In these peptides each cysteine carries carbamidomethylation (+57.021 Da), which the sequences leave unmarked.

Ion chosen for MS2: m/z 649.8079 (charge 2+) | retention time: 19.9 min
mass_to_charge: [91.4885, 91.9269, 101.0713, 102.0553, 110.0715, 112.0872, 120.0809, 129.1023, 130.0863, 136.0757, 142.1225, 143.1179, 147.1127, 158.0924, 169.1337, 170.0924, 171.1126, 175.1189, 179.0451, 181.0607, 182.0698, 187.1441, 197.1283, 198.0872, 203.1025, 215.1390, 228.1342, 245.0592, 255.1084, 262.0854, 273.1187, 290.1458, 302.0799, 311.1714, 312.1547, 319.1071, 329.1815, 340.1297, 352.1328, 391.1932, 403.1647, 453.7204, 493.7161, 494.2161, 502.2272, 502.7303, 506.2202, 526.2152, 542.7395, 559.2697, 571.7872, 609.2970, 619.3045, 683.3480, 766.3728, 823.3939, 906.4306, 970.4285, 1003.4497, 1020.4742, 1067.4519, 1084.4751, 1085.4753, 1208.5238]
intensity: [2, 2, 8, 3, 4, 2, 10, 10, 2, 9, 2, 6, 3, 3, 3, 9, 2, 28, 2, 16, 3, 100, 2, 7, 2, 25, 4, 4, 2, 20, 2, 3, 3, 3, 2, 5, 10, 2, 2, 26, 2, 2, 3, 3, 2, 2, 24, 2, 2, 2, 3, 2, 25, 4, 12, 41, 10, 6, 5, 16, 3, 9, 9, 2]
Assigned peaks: 175.1189 is y1 | 290.1458 is y2 | 391.1932 is y3 | 506.2202 is y4 | 619.3045 is y5 | 766.3728 is y6 | 823.3939 is y7 | 970.4285 is y8 | 1084.4751 is y9 | 542.7395 is y9++ | 215.1390 is b2 | 329.1815 is b3 | 158.0924 is y1-NH3 | 273.1187 is y2-NH3 | 906.4306 is y8-CH4SO | 1020.4742 is y9-CH4SO | 1067.4519 is y9-NH3 | 197.1283 is b2-H2O | 311.1714 is b3-H2O | 312.1547 is b3-NH3 | 187.1441 is a2 | 228.1342 is internal LN | 262.0854 is internal NM[Oxidation] | 319.1071 is internal NM[Oxidation]G | 352.1328 is internal M[Oxidation]GF | 112.0872 is imm. R-NH3 | 120.0809 is imm. F | 1085.4753 is y9 isotope
Candidate: TLNM[Oxidation]GFIDTDR (99%)
Theoretical neutral mass: 1297.5973 Da
Matched intensity: 74%
Cleavages seen: 9 of 10
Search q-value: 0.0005
Source protein: Shikimate kinase (aroK, A3DDD7)
Residues: 26-36
Species: Acetivibrio thermocellus
Measured neutral mass: 1297.601 Da

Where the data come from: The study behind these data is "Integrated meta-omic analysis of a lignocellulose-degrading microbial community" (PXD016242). Sample details: organism: SEM1b microbial consortium (Ruminiclostridium thermocellum, Coprothermobacter proteolyticus, Methanothermobacter thermautotrophicus and others); material: cells from culture; medium: spruce cellulose medium; time: 13 h. Enzyme: trypsin. Mass spectrometer: Q Exactive. Fragmentation method: HCD.